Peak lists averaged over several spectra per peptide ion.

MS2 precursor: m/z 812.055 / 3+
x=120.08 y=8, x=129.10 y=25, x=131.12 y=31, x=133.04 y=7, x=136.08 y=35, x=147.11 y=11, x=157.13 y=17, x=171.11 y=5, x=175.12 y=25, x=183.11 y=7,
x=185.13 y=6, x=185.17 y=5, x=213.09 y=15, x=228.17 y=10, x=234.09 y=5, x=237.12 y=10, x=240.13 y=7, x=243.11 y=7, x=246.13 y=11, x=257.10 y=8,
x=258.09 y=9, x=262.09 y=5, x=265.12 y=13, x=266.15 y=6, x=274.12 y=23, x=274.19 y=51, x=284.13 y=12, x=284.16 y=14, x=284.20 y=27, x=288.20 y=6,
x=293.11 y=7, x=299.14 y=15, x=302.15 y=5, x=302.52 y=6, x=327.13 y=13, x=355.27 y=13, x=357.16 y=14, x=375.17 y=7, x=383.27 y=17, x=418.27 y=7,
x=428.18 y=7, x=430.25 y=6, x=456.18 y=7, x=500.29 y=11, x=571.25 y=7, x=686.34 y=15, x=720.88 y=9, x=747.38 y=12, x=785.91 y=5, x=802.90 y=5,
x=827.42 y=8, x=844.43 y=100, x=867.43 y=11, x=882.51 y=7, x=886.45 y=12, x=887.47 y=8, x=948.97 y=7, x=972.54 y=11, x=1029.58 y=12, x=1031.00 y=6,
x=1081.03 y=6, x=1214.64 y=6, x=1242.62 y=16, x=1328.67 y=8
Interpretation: LC[+57.0215]TYYYEINNQKPPFNDVR
Reliability: almost certain
Modifications: carbamidomethylation on C2
Chemical formula: C110H160N28O33S
Explained intensity: 54%
Protein match: Periplasmic oligopeptide-binding protein OppA (oppA, P23843)
Position in protein: 296-314
Marked peaks: 175.12 -> y1; 274.19 -> y2; 747.38 -> y6; 844.43 -> y7; 972.54 -> y8; 1214.64 -> y10; 1328.67 -> y11; 785.91 -> y13(2+); 867.43 -> y14(2+); 948.97 -> y15(2+); 274.12 -> b2; 375.17 -> b3; 827.42 -> y7-17; 357.16 -> b3-18; 246.13 -> a2; 234.09 -> int C[+57.0215]T-28; 237.12 -> int TY-28; 243.11 -> int NQ; 262.09 -> int C[+57.0215]T; 265.12 -> int TY; 293.11 -> int YE; 299.14 -> int YY-28; 327.13 -> int YY; 428.18 -> int TYY; 456.18 -> int YYE; 571.25 -> int PPFND; 120.08 -> immonium F; 133.04 -> immonium C(cam); 136.08 -> immonium Y

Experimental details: This sample is of Escherichia coli origin. The fragments were produced by HCD.